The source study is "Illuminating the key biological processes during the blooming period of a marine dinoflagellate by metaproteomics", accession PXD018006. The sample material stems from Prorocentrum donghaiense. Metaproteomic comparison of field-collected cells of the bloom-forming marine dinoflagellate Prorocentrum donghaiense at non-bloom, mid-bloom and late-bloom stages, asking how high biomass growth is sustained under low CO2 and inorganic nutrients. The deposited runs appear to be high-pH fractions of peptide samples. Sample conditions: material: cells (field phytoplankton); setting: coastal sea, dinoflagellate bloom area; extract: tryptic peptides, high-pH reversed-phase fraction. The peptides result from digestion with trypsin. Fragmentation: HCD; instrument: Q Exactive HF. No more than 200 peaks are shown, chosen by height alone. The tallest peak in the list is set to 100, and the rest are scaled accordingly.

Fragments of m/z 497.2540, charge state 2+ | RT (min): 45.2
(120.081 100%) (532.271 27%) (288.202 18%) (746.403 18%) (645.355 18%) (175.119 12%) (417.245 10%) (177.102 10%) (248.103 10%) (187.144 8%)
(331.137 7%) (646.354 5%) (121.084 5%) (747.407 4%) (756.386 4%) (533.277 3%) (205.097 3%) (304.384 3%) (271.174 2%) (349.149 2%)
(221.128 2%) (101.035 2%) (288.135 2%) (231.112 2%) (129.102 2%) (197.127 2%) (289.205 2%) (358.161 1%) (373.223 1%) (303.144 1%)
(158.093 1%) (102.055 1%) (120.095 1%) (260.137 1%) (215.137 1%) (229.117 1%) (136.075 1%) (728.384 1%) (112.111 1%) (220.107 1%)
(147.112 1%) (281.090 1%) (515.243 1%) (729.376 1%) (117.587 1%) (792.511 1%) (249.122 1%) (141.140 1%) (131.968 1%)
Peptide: [Carbamyl]-GFTLDELR (prob. 85%) / something else (prob. 15%)
Formula: C43H68N12O15
Theoretical neutral mass: 992.4927 Da
Intensity explained: 88%
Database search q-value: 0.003
Residues whose order the peaks leave open: none
Ions assigned:
- 101.04: b1
- 102.06: imm. E
- 120.08: imm. F
- 121.08: imm. F+i
- 158.09: y1-17
- 175.12: y1
- 187.14: internal TL-28
- 197.13: internal TL-18
- 215.14: internal TL
- 220.11: a2
- 221.13: internal FT-28
- 229.12: internal LD
- 231.11: internal FT-18
- 248.10: b2
- 249.12: internal FT
- 271.17: y2-17
- 288.20: y2
- 289.21: y2+i
- 331.14: b3-18
- 349.15: b3
- 358.16: internal LDE
- 417.25: y3
- 515.24: y4-17
- 532.27: y4
- 533.28: y4+i
- 645.36: y5
- 646.35: y5+i
- 729.38: y6-17
- 746.40: y6
- 747.41: y6+i